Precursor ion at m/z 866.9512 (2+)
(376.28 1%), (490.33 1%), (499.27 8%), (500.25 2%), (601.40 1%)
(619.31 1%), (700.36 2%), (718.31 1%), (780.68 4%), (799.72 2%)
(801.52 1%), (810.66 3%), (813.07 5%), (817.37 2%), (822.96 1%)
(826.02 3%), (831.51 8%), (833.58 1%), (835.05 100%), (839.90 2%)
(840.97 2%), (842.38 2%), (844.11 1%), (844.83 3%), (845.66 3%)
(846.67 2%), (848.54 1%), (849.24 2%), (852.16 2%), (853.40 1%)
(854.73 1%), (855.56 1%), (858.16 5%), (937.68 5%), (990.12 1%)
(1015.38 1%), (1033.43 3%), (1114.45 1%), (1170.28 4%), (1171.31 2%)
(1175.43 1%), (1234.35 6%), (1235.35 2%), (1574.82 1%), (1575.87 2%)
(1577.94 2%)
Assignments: b3 at 499.27; b3 iso1 at 500.25; b6 at 817.37; parent-H2O^2 at 858.16
ID: (tmt)-GPDGC(cam)TPLM(ox)LASLR, 60% or (tmt)-VSHM(ox)GEDLENK(tmt), 15% or anything else, 25%
Neutral mass: 1731.888 Da

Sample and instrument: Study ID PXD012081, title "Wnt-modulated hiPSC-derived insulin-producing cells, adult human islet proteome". The specimen is from Homo sapiens. Sample details: run type: fraction series; material: hiPSC-derived pancreatic endocrine cells and adult pancreatic islets (mixed in TMT pool); extract: basic pH reversed-phase peptide fraction. The peptides result from digestion with trypsin. The instrument in this experiment was Orbitrap Fusion; ions were fragmented by CID. Expect fragment mass errors of up to 0.5 m/z.